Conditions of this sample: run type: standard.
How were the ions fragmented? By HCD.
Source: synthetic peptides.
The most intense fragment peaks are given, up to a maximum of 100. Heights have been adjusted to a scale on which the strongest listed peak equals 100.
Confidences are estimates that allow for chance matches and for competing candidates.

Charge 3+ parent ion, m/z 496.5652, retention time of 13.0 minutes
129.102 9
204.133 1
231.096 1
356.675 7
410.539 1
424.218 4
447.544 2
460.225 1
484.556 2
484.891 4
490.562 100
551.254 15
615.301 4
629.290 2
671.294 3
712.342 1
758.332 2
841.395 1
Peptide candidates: {"EEKPYEC[Carbamidomethyl]KGYGK": "near certain"}
Modified residues: carbamidomethylation on C7
Mass error: -1.7 ppm
Bonds covered: 6 of 11
Measured neutral mass: 1486.674 Da
Explained peaks:
129.102 → y1-H2O
204.133 → y2
231.096 → a2
356.675 → y6++
410.539 → y10+++
424.218 → y4
490.562 → parent-H2O+++
551.254 → y9++
615.301 → y10++
629.290 → b5-H2O
671.294 → b11++
712.342 → y6
758.332 → b6-H2O